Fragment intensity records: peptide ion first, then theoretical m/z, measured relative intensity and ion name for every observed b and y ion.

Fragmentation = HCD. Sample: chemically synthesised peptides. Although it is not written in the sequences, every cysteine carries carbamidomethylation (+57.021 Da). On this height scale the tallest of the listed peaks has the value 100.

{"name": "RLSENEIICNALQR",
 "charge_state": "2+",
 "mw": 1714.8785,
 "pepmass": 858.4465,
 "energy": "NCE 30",
 "mz": [175.1190,270.1924,303.1775,416.2616,478.2640,486.2671,487.2987,558.2793,600.3100,601.3416,615.3008,650.8193,729.3526,761.3723,780.3959,842.4366,874.4564,955.5208,987.5404,1115.5514,1116.5830,1229.5942,1230.6260,1300.6315,1359.6686,1413.7155,1446.7006,1541.7740,1559.7847],
 "rel_int": [100,4,11,4,4,33,11,2,9,9,4,39,43,20,4,43,24,46,39,11,13,11,37,28,4,28,20,33,28],
 "ion": ["y1","b2","y2","y3","b8++","b4","y4","b9++","b5","y5","b10++","b11++","b6","y6","y13++","b7","y7","b8","y8","b9","y9","b10","y10","b11","y11","b12","y12","b13","y13"]}

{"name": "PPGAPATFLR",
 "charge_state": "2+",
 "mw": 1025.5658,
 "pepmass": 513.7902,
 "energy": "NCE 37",
 "mz": [175.1190,195.1128,252.1343,288.2030,323.1714,352.7081,388.2267,435.2714,465.2638,536.3191,592.3090,607.3562,704.4090,739.3774,775.4461,832.4676,929.5203],
 "rel_int": [16,4,9,2,13,20,2,3,22,10,1,14,100,2,15,68,74],
 "ion": ["y1","b2","b3","y2","b4","y6++","y7++","y3","y9++","y4","b7","y5","y6","b8","y7","y8","y9"]}

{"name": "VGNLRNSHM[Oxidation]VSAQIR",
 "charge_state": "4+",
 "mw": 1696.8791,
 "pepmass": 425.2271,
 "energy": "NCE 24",
 "mz": [157.0972,175.1190,288.2030,342.5030,404.5365,410.7209,416.2616,439.7332,487.2987,513.2509,514.6037,533.6108,562.7851,574.3307,606.3011,673.3992,820.4346],
 "rel_int": [1,1,2,3,1,1,3,2,5,6,8,100,1,11,1,6,2],
 "ion": ["b2","y1","y2","b9+++","b11+++","y7++","y3","b8++","y4","b9++","y13+++","y14+++","b10++","y5","b11++","y6","y7"]}

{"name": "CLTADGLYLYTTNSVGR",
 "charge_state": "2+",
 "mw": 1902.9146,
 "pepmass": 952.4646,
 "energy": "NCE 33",
 "mz": [175.1190,232.1404,274.1220,331.2088,375.1697,418.2408,446.2068,532.2838,561.2337,618.2552,633.3315,731.3392,734.3792,894.4026,897.4424,1010.5266,1170.5499,1173.5898,1286.6740,1343.6954,1458.7223,1529.7594,1630.8071],
 "rel_int": [6,13,44,5,40,8,3,10,9,6,22,6,51,4,85,76,3,100,15,48,32,19,20],
 "ion": ["y1","y2","b2","y3","b3","y4","b4","y5","b5","b6","y6","b7","y7","b8","y8","y9","b10","y10","y11","y12","y13","y14","y15"]}

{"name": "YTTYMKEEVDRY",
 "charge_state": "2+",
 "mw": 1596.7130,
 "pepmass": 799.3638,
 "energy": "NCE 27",
 "mz": [265.1183,338.1823,366.1660,529.2293,535.2527,552.2776,616.7844,667.3083,681.3203,708.8268,717.8321,810.3629,917.4073,938.4578,1069.4983,1232.5616,1260.5453,1333.6093],
 "rel_int": [27,36,18,9,18,18,27,91,27,27,100,82,9,91,82,36,9,45],
 "ion": ["b2","y2","b3","b4","y8++","y4","y9++","y10++","y5","b11++","y11++","y6","b7","y7","y8","y9","b10","y10"]}

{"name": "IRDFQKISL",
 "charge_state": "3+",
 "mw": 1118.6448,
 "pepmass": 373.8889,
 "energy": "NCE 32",
 "mz": [132.1019,193.1133,219.1339,270.1924,330.6768,332.2180,385.2194,394.7243,451.2664,460.3130,494.7823,503.7876,532.2878,588.3715,660.3464,788.4413],
 "rel_int": [50,8,38,20,3,5,100,9,15,24,17,3,46,2,84,31],
 "ion": ["y1","b3++","y2","b2","b5++","y3","b3","b6++","b7++","y4","b8++","y8++","b4","y5","b5","b6"]}

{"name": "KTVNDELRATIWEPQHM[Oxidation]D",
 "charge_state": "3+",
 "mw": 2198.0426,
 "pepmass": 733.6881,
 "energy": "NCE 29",
 "mz": [134.0448,230.1499,281.0802,322.1288,329.2183,418.1391,558.2882,564.8040,621.3461,643.2504,687.3308,714.3857,756.8668,772.2930,778.9070,821.3881,827.4334,878.9016,891.4626,935.9230,958.3723,959.9921,985.4573,1035.9811,1241.6848],
 "rel_int": [5,23,64,5,9,91,14,23,23,100,9,23,18,9,82,18,14,9,64,27,14,14,45,59,9],
 "ion": ["y1","b2","y2","y5++","b3","y3","b5","b10++","b11++","y5","b6","b12++","y12++","y6","b13++","y13++","b14++","y14++","b15++","y15++","y7","b16++","y16++","y17++","b11"]}

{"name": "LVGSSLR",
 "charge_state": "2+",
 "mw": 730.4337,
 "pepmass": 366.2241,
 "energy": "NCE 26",
 "mz": [175.1190,213.1598,375.2350,462.2671,519.2885,618.3569],
 "rel_int": [3,8,1,3,100,18],
 "ion": ["y1","b2","y3","y4","y5","y6"]}

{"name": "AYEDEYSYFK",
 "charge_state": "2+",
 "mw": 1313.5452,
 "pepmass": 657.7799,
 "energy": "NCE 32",
 "mz": [147.1128,235.1077,294.1812,364.1503,457.2445,479.1772,544.2766,622.2613,707.3399,836.3825,951.4094,1080.4520,1243.5154],
 "rel_int": [25,61,48,5,36,5,55,3,46,37,75,100,6],
 "ion": ["y1","b2","y2","b3","y3","b4","y4","y9++","y5","y6","y7","y8","y9"]}

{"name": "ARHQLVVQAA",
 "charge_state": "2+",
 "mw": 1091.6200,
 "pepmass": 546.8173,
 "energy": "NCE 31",
 "mz": [161.0921,289.1506,303.6772,353.2114,365.2044,388.2191,402.7456,466.7749,493.2630,502.2934,606.3470,705.4155,804.4839,932.5425],
 "rel_int": [17,16,44,77,4,6,57,100,12,41,29,73,80,25],
 "ion": ["y2","y3","b5++","b6++","b3","y4","b7++","b8++","b4","b9++","b5","b6","b7","b8"]}

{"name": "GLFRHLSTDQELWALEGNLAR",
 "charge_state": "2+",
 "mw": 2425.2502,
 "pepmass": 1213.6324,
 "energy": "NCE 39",
 "mz": [175.1190,246.1561,359.2401,474.2823,530.3045,578.2989,642.8202,659.3471,699.3622,772.4312,827.9205,843.4683,1027.5320,1029.5476,1142.6317,1155.5906,1284.6332,1397.7172,1399.7328,1514.7598,1702.8395,1815.9236,1952.9824],
 "rel_int": [100,15,14,52,89,14,62,14,30,16,12,18,84,20,28,13,32,27,53,18,30,11,11],
 "ion": ["y1","y2","y3","b4","y5","b10++","b11++","y6","b12++","y7","b14++","y8","b9","y9","y10","b10","b11","b12","y12","y13","y15","y16","y17"]}

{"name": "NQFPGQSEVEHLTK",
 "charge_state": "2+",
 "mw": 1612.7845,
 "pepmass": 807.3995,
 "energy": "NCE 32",
 "mz": [147.1128,243.1088,248.1605,361.2445,390.1772,498.3035,612.8146,627.3461,686.3488,726.4145,855.4570,942.4891,1070.5476,1127.5691,1224.6219,1371.6903],
 "rel_int": [3,91,6,2,37,13,27,9,17,6,3,14,2,13,100,14],
 "ion": ["y1","b2","y2","y3","b3","y4","y11++","y5","y12++","y6","y7","y8","y9","y10","y11","y12"]}